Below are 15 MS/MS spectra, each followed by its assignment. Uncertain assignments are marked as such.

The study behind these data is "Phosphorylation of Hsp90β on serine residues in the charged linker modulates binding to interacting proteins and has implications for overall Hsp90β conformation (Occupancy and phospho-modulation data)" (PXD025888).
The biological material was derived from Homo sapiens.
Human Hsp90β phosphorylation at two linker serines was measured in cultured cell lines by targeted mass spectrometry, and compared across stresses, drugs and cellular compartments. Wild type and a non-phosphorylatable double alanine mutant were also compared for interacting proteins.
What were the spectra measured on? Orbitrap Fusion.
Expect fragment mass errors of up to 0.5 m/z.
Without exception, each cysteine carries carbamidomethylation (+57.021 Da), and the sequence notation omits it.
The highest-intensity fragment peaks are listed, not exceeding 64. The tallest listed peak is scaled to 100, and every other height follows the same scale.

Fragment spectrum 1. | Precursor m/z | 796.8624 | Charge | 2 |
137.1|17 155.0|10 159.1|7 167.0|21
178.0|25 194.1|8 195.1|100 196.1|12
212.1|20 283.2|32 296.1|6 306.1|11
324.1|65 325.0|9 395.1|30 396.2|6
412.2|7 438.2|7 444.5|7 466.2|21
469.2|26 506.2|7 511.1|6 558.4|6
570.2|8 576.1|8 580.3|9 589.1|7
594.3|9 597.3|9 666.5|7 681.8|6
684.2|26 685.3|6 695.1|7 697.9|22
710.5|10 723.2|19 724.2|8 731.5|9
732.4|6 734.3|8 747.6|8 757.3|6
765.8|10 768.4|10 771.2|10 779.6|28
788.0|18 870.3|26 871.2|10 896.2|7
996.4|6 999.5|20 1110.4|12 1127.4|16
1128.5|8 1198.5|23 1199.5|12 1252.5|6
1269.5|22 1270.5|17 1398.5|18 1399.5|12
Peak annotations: y1 +K(+8) (155.0) | y2 +G (212.1) | y3 +A (283.2) | y4 +E (412.2) | y5 +G (469.2) | y6 +Q (597.3) | y7 +S (684.2) | y8 +W (870.3) | y9 +E (999.5) | y10 +Q (1127.4) | y11 +A (1198.5) | y12 +A (1269.5) | y13 +E (1398.5) | y14++ +H (768.4) | b2 +GH (195.1) | b3 +E (324.1) | b4 +A (395.1) | b5 +A (466.2) | b6 +Q (594.3) | b7 +E (723.2) | b9 +WS (996.4) | y1-H2O (137.1) | y2-H2O (194.1) | y6-NH3 (580.3) | y10-NH3 (1110.4) | y12-NH3 (1252.5) | b2-NH3 (178.0) | b3-H2O (306.1) | b6-H2O (576.1) | a2 (167.0) | a3 (296.1) | a5 (438.2) | precursor-H2O++ (788.0) | imm(W) (159.1) | b4 isotope (396.2) | y7 isotope (685.3) | b7 isotope (724.2) | y8 isotope (871.2) | y10 isotope (1128.5) | y11 isotope (1199.5) | y12 isotope (1270.5) | y13 isotope (1399.5)
Best hit: GHEAAQEWSQGEAGK(+8)
How sure: 0.99
PTMs: a heavy SILAC label on K15
Formula: C60[13C]6H97N19[15N]2O25
Calculated mass: 1591.7106 Da
Precursor mass error: -0.3 ppm
Explained intensity: 78%

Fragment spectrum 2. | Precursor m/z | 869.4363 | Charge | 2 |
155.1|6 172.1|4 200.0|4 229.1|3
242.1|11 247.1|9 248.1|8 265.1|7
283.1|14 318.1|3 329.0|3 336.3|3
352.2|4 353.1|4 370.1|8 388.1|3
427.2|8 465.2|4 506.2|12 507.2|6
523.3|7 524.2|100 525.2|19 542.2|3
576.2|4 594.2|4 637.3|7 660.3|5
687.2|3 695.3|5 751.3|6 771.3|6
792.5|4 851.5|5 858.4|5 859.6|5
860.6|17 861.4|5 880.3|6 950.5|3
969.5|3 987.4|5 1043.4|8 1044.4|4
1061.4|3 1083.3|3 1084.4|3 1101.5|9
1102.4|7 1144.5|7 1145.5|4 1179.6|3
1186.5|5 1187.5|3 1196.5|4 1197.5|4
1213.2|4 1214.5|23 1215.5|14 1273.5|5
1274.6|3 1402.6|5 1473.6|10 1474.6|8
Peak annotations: y1 +K(+8) (155.1) | y2 +S (242.1) | y3 +Q (370.1) | y4 +G (427.2) | y5 +P (524.2) | y6 +I (637.3) | y7 +N (751.3) | y8 +E (880.3) | y9 +Y (1043.4) | y10 +T (1144.5) | y11 +E (1273.5) | y12 +E (1402.6) | y13 +A (1473.6) | b2 +K(+8)Q (265.1) | b3 +A (336.3) | b4 +E (465.2) | b5 +E (594.2) | b6 +T (695.3) | b7 +Y (858.4) | b8 +E (987.4) | b9 +N (1101.5) | b10 +I (1214.5) | y3-H2O (352.2) | y5-H2O (506.2) | b2-H2O (247.1) | b3-H2O (318.1) | b5-H2O (576.2) | b8-H2O (969.5) | b9-NH3 (1084.4) | b10-H2O (1196.5) | a10 (1186.5) | precursor-H2O++ (860.6) | y5 isotope (525.2) | y9 isotope (1044.4) | b9 isotope (1102.4) | y10 isotope (1145.5) | b10 isotope (1215.5) | y11 isotope (1274.6) | y13 isotope (1474.6)
Best hit: K(+8)QAEETYENIPGQSK(+8)
How sure: 0.99
PTMs: a heavy SILAC label on K1 and a heavy SILAC label on K15
Formula: C61[13C]12H116N16[15N]4O28
Calculated mass: 1736.8552 Da
Precursor mass error: +1.6 ppm
Explained intensity: 77%

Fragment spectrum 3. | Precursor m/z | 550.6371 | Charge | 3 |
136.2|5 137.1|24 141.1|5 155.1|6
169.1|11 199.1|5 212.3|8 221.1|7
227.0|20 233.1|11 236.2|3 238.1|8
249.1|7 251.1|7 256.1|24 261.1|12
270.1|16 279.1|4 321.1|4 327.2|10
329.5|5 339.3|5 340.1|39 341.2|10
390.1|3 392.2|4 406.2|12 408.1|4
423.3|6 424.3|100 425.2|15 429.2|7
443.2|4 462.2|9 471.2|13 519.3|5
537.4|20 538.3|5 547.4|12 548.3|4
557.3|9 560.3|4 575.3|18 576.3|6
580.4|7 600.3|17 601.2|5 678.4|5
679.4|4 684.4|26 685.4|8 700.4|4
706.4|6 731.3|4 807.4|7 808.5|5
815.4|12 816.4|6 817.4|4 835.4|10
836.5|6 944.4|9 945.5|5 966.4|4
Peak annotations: y1 +K(+8) (155.1) | y2 +T (256.1) | y3 +A (327.2) | y4 +P (424.3) | y5 +L (537.4) | y6 +F (684.4) | y7 +M (815.4) | y8 +E (944.4) | b2 +K(+8)V (236.2) | b4 +PE (462.2) | b5 +L (575.3) | b6 +M (706.4) | b7 +E (835.4) | b8 +M (966.4) | y1-H2O (137.1) | y2-H2O (238.1) | y4-H2O (406.2) | y5-H2O (519.3) | a5 (547.4) | a6 (678.4) | b9++ or b5-H2O (557.3) | y4 isotope (425.2) | b5 isotope (576.3) | y6 isotope (685.4) | y7 isotope (816.4) | b7 isotope (836.5) | y8 isotope (945.5)
Best hit: K(+8)VPELMEMFLPATK(+8)
How sure: 0.99
PTMs: a heavy SILAC label on K1 and a heavy SILAC label on K14
Formula: C63[13C]12H124N12[15N]4O20S2
Calculated mass: 1648.8903 Da
Precursor mass error: -0.5 ppm
Explained intensity: 57%

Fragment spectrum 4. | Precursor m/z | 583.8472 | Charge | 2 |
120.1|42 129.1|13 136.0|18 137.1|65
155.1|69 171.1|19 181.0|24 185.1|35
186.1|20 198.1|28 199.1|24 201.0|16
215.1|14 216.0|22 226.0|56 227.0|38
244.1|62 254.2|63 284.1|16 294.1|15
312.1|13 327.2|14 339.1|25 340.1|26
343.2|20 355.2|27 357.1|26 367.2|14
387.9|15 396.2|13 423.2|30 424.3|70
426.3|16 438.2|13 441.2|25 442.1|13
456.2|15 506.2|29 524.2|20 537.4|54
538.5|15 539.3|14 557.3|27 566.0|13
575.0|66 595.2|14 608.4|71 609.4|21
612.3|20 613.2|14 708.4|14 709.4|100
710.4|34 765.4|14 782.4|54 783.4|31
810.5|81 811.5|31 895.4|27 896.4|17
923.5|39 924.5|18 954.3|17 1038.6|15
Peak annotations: y1 +K(+8) (155.1) | y2 +V (254.2) | y3 +L (367.2) | y4 +G (424.3) | y5 +L (537.4) | y6 +A (608.4) | y7 +T (709.4) | y7++ (355.2) | y8 +T (810.5) | y9 +L (923.5) | y10 +D (1038.6) | b2 +QD (244.1) | b3 +L (357.1) | y1-H2O (137.1) | b2-H2O (226.0) | b3-H2O (339.1) | b3-NH3 (340.1) | b4-NH3 (441.2) | b6-H2O (612.3) | b8-H2O (782.4) | b9-H2O (895.4) | a2 (216.0) | precursor-H2O++ (575.0) | y5 isotope (538.5) | y6 isotope (609.4) | y7 isotope (710.4) | b8-H2O isotope (783.4) | y8 isotope (811.5) | b9-H2O isotope (896.4) | y9 isotope (924.5)
Best hit: QDLTTALGLVK(+8)
How sure: 0.99
PTMs: a heavy SILAC label on K11
Formula: C45[13C]6H91N11[15N]2O17
Calculated mass: 1165.6798 Da
Precursor mass error: +0.1 ppm
Explained intensity: 65%

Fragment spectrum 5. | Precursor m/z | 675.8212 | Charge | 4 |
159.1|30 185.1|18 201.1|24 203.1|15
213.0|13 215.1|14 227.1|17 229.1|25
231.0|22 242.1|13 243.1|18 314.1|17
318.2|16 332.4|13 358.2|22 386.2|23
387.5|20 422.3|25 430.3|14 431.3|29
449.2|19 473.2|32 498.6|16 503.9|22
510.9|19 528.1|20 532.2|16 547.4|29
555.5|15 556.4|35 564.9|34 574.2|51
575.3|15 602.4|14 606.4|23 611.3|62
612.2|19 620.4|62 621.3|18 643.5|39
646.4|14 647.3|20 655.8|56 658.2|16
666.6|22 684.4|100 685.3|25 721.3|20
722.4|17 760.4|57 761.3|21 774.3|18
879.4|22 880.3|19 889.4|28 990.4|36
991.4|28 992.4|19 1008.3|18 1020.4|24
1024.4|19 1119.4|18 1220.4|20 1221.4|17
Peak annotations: y2 +SK(+8) (242.1) | y4 +GS (386.2) | y5 +S (473.2) | y6 +T (574.2) | y7 +W (760.4) | y8 +E (889.4) | y9 +T (990.4) | y10 +E (1119.4) | y11 +T (1220.4) | b4 (532.2) | b5 +N (646.4) | b6 +Q (774.3) | b7++ +S (431.3) | b8 +Y (1024.4) | b9++ +S (556.4) | b10++ +Q (620.4) | b11++ +A (655.8) | b12++ +G (684.4) | imm(W) (159.1) | y6 isotope (575.3) | y7 isotope (761.3) | y9 isotope (991.4) | y11 isotope (1221.4)
Best hit: R(+10)VEHNQSYSQAGITETEWTSGSSK(+8)
How sure: 0.99
PTMs: a heavy SILAC label on R1 and a heavy SILAC label on K24
Formula: C100[13C]12H172N28[15N]6O43
Calculated mass: 2699.2542 Da
Precursor mass error: +0.5 ppm
Explained intensity: 46%

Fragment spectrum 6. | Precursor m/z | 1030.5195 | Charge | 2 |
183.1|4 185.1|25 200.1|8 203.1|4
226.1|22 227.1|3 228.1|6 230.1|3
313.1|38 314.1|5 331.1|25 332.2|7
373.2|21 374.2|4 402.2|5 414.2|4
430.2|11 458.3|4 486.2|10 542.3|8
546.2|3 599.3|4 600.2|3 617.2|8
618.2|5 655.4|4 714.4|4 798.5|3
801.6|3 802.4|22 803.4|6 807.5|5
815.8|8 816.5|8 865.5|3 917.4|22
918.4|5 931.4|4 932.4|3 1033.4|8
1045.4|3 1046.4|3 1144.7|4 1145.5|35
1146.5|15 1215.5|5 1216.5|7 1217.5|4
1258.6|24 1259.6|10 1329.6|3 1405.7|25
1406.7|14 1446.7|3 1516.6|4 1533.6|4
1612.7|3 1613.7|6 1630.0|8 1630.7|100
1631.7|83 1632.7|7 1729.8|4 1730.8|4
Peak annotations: y1 +R(+10) (185.1) | y3 +ND (414.2) | y4 +Q (542.3) | y7 +DFI (917.4) | y9 +LD (1145.5) | y12 +QFI (1533.6) | y13 +P (1630.7) | y13++ (815.8) | y14 +V (1729.8) | y14++ (865.5) | b2 +TT (203.1) | b3 +Q (331.1) | b4 +V (430.2) | y12-NH3 (1516.6) | y13-H2O (1612.7) | y13-NH3 (1613.7) | b3-H2O (313.1) | a4 (402.2) | y6 or b7 (802.4) | y10 or b11 (1258.6) | y11 or b12 (1405.7) | y7 isotope (918.4) | y9 isotope (1146.5) | y13 isotope (1631.7) | y14 isotope (1730.8)
Best hit: TTQVPQFILDDFIQNDR(+10)
How sure: 0.99
PTMs: a heavy SILAC label on R17
Formula: C85[13C]6H140N20[15N]4O30
Calculated mass: 2059.0250 Da
Precursor mass error: -0.3 ppm
Explained intensity: 67%

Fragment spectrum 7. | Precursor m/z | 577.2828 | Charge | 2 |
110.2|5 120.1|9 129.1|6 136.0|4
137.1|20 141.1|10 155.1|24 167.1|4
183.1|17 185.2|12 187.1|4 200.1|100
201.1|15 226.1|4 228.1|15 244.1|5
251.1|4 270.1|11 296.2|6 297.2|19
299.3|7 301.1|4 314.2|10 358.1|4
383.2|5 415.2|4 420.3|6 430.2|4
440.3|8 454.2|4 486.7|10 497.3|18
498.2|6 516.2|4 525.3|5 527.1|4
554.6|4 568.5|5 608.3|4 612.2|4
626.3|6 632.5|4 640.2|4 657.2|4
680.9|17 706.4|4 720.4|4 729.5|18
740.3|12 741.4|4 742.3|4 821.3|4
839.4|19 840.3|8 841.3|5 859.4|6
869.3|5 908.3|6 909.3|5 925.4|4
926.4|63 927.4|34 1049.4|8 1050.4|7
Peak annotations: y1 +K(+8) (155.1) | y2 +D (270.1) | y3 +I (383.2) | y4 +G (440.3) | y5 +G (497.3) | y6 +E (626.3) | y7 +N (740.3) | y8 +E (869.3) | y9 +G (926.4) | b2 +NI (228.1) | b6 (657.2) | y1-H2O (137.1) | y6-H2O (608.3) | y9-H2O (908.3) | b6-NH3 (640.2) | a2 (200.1) | y5 isotope (498.2) | y7 isotope (741.4) | y9 isotope (927.4)
Best hit: NIGENEGGIDK(+8)
How sure: 0.99
PTMs: a heavy SILAC label on K11
Formula: C40[13C]6H76N12[15N]2O20
Calculated mass: 1152.5502 Da
Precursor mass error: +0.7 ppm
Explained intensity: 52%

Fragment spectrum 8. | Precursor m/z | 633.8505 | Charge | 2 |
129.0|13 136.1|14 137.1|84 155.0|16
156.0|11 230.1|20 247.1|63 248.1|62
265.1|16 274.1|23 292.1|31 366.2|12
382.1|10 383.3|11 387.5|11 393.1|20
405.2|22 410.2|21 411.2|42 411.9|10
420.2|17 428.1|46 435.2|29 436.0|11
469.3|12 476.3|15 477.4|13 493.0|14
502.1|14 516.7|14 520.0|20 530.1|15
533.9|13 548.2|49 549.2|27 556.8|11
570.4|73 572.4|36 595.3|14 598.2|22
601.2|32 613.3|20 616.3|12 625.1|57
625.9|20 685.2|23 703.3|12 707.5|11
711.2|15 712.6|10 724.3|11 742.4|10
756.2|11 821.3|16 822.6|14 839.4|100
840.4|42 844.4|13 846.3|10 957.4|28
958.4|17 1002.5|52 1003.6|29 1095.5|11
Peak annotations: y1 +K(+8) (155.0) | y2 +H (292.1) | y3 +I (405.2) | y4 +A (476.3) | y5 +H (613.3) | y6 +E (742.4) | y7 +P (839.4) | y7++ (420.2) | y8 +Y (1002.5) | b2 +QK(+8) (265.1) | b3 +Y (428.1) | y1-H2O (137.1) | y2-H2O (274.1) | y6-H2O (724.3) | b2-H2O (247.1) | b3-H2O (410.2) | b3-NH3 (411.2) | b7-H2O (844.4) | b8-H2O (957.4) | b9-NH3 (1095.5) | precursor-H2O++ (625.1) | imm(Y) (136.1) | y7 isotope (840.4) | y8 isotope (1003.6)
Best hit: QK(+8)YPEHAIHK(+8)
How sure: 0.99
PTMs: a heavy SILAC label on K2 and a heavy SILAC label on K10
Formula: C45[13C]12H87N13[15N]4O15
Calculated mass: 1265.6852 Da
Precursor mass error: +1.0 ppm
Explained intensity: 50%

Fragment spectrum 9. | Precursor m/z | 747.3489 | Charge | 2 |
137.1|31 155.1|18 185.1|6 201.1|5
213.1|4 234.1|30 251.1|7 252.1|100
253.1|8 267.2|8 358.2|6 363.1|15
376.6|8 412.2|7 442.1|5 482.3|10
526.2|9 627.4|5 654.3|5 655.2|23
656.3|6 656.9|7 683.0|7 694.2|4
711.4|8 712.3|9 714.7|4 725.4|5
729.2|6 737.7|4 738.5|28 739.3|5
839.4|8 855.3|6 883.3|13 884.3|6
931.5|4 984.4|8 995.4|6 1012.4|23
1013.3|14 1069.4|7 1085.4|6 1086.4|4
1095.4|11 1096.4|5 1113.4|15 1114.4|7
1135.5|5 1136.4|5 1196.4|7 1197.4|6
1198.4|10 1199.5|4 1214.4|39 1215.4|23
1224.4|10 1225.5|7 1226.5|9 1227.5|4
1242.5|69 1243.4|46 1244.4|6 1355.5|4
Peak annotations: y1 +K(+8) (155.1) | y2 +P (252.1) | y4 +TE (482.3) | y7 +PME (839.4) | y10 +TEE (1198.4) | y11++ +R(+10) (683.0) | b4 (526.2) | b5 +E (655.2) | b7 +PM (883.3) | b8 +E (1012.4) | b9 +T (1113.4) | b10 +E (1242.5) | y1-H2O (137.1) | y2-H2O (234.1) | y3-H2O (363.1) | y6-NH3 (725.4) | b8-NH3 (995.4) | b9-H2O (1095.4) | b10-H2O (1224.4) | a7 (855.3) | a8 (984.4) | a9 (1085.4) | a10 (1214.4) | precursor-H2O++ (738.5) | b5 isotope (656.3) | b7 isotope (884.3) | b8 isotope (1013.3) | b9 isotope (1114.4) | y10 isotope (1199.5) | b10 isotope (1243.4)
Best hit: ER(+10)TEEPMETEPK(+8)
How sure: 0.99
PTMs: a heavy SILAC label on R2 and a heavy SILAC label on K12
Formula: C48[13C]12H98N10[15N]6O25S
Calculated mass: 1492.6834 Da
Precursor mass error: -0.1 ppm
Explained intensity: 73%

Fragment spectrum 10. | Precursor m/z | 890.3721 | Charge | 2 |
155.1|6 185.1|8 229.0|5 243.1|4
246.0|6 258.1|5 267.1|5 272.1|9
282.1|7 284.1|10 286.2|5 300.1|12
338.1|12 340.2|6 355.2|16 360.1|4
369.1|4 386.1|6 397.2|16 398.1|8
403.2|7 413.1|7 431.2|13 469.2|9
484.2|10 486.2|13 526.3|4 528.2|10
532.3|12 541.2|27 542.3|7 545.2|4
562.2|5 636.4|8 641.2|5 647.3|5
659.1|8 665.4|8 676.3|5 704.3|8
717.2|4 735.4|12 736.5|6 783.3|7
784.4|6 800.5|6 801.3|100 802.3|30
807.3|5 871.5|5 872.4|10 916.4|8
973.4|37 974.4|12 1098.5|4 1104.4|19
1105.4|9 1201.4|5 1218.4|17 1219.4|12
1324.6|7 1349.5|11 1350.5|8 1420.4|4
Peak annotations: y1 +K(+8) (155.1) | y3 +GQ (340.2) | y4 +G (397.2) | y5 +S (484.2) | y6 +G (541.2) | y7 +Y (704.3) | y8 +P (801.3) | y9 +D (916.4) | y10 +G (973.4) | y11 +M (1104.4) | y12 +N (1218.4) | y13 +M (1349.5) | y14 +A (1420.4) | b3 +MGG (246.0) | b5 +GG (360.1) | b6 +A (431.2) | b7 +M (562.2) | b8 +N (676.3) | b9 +M (807.3) | y8-H2O (783.3) | y12-NH3 (1201.4) | b3-NH3 (229.0) | b6-H2O (413.1) | b7-NH3 (545.2) | b8-NH3 (659.1) | a6 (403.2) | y6 isotope (542.3) | y8 isotope (802.3) | y10 isotope (974.4) | y11 isotope (1105.4) | y12 isotope (1219.4) | y13 isotope (1350.5)
Best hit: MGGGGAMNMGDPYGSGGQK(+8)
How sure: 0.99
PTMs: a heavy SILAC label on K19
Formula: C64[13C]6H110N20[15N]2O26S3
Calculated mass: 1778.7266 Da
Precursor mass error: +1.7 ppm
Explained intensity: 64%

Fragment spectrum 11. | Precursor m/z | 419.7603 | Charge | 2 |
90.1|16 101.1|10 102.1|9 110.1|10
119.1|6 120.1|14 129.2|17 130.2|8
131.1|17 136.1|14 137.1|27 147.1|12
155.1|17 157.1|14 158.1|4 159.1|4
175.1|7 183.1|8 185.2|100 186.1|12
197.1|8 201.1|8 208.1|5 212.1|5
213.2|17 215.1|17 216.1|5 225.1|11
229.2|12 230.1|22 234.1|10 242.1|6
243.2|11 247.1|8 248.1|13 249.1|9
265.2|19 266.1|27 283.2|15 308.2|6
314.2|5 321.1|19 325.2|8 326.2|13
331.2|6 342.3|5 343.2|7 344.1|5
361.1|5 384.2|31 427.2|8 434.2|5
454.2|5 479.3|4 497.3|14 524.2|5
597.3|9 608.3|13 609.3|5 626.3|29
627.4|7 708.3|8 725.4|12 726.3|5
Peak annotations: y1 +K(+8) (155.1) | y2 +Q (283.2) | y3 +T (384.2) | y4 +L (497.3) | y5 +E (626.3) | y6 +V (725.4) | b2 +LV (213.2) | b3 +E (342.3) | y1-H2O (137.1) | y2-H2O (265.2) | y2-NH3 (266.1) | y4-H2O (479.3) | y5-H2O (608.3) | a2 (185.2) | a3 (314.2) | y5 isotope (627.4) | y6 isotope (726.3)
Best hit: LVELTQK(+8)
How sure: 0.99
PTMs: a heavy SILAC label on K7
Formula: C31[13C]6H67N7[15N]2O12
Calculated mass: 837.5051 Da
Precursor mass error: +1.1 ppm
Explained intensity: 43%

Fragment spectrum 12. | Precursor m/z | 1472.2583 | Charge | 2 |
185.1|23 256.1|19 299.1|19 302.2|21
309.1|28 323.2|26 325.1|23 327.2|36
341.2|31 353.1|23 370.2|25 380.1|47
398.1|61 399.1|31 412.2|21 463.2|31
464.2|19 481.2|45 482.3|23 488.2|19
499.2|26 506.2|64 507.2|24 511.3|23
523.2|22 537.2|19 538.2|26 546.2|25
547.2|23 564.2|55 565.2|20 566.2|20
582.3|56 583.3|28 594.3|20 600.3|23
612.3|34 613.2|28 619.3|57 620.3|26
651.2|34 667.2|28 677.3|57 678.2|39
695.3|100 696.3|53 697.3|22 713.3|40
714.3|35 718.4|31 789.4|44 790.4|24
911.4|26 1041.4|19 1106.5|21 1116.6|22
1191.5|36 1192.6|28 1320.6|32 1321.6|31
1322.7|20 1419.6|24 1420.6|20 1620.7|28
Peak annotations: none made
Best hit: unassigned

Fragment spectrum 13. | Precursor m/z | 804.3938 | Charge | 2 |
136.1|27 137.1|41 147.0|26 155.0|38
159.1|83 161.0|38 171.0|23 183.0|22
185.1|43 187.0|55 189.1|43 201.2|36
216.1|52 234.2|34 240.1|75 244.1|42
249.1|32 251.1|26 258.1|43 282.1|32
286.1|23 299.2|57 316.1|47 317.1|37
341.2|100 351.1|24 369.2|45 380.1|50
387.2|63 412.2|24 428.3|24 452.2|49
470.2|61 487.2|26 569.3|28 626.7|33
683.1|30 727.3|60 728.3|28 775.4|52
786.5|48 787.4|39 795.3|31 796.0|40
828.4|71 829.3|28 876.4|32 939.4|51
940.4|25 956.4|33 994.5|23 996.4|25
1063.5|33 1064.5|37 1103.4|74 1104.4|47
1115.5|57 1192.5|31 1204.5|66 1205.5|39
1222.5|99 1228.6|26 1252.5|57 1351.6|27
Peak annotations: y1 +K(+8) (155.0) | y2 +W (341.2) | y3 +E (470.2) | y4 +V (569.3) | y6 +GT (727.3) | y7 +T (828.4) | y8 +Q (956.4) | y9 +F (1103.4) | y10 +T (1204.5) | b2 +TS (189.1) | y1-H2O (137.1) | b2-H2O (171.0) | b3-H2O (258.1) | b5-H2O (487.2) | a2 (161.0) | precursor-H2O++ (795.3) | imm(W) (159.1) | y6 isotope (728.3) | y7 isotope (829.3) | y9 isotope (1104.4) | y10 isotope (1205.5)
Best hit: TSSQTFQTGTVEWK(+8)
How sure: 0.99
PTMs: a heavy SILAC label on K14
Formula: C64[13C]6H106N16[15N]2O25
Calculated mass: 1606.7718 Da
Precursor mass error: +0.7 ppm
Explained intensity: 37%

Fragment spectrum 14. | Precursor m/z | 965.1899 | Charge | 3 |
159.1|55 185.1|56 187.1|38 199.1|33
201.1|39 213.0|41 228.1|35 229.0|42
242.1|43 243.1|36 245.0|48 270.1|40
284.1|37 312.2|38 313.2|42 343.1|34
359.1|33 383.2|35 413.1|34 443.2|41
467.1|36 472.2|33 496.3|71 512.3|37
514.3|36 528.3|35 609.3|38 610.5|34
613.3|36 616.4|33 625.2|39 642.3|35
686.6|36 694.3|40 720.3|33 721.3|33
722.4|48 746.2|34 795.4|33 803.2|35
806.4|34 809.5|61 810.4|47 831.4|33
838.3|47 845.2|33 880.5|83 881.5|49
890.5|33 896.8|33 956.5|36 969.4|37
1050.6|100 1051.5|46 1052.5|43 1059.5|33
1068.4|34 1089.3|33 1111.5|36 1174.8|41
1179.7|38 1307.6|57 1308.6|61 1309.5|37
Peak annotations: y4 (496.3) | y5 +L (609.3) | y6 +L (722.4) | y7 +S (809.5) | y8 +A (880.5) | y10 +GL (1050.6) | y11 +E (1179.7) | y13 +GA (1307.6) | b2 +VS (187.1) | b6 (642.3) | b8 +PV (838.3) | b10 +SW (1111.5) | b13++ +VQT (720.3) | imm(W) (159.1) | y8 isotope (881.5) | y10 isotope (1051.5)
Best hit: VSLNNNPVSWVQTFGAEGLASLLDILK(+8)
How sure: 0.99
PTMs: a heavy SILAC label on K27
Formula: C125[13C]6H209N31[15N]2O40
Calculated mass: 2892.5477 Da
Precursor mass error: +0.1 ppm
Explained intensity: 32%

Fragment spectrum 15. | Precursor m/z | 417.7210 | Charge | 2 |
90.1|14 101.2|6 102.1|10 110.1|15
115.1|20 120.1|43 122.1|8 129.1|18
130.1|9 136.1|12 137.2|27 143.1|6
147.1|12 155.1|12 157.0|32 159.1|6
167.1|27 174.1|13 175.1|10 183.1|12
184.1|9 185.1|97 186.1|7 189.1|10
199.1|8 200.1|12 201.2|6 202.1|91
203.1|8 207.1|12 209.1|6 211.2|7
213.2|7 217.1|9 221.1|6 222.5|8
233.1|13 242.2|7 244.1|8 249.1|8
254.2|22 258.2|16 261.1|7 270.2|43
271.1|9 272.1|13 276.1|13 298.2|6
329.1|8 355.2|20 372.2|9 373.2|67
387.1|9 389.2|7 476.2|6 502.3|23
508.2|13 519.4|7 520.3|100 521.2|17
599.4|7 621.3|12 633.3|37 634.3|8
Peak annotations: y1 +R(+10) (185.1) | y2 +S (272.1) | y3 +T (373.2) | y4 +F (520.3) | y5 +I (633.3) | b2 +SN (202.1) | y1-H2O (167.1) | y2-H2O (254.2) | y3-H2O (355.2) | y4-H2O (502.3) | b3-NH3 (298.2) | a2 (174.1) | imm(F) (120.1) | y4 isotope (521.2) | y5 isotope (634.3)
Best hit: SNIFTSR(+10)
How sure: 0.85
Other candidates: SNLFTSR(+10) (prob. 0.10)
PTMs: a heavy SILAC label on R7
Formula: C29[13C]6H57N7[15N]4O12
Calculated mass: 833.4271 Da
Precursor mass error: +0.4 ppm
Explained intensity: 52%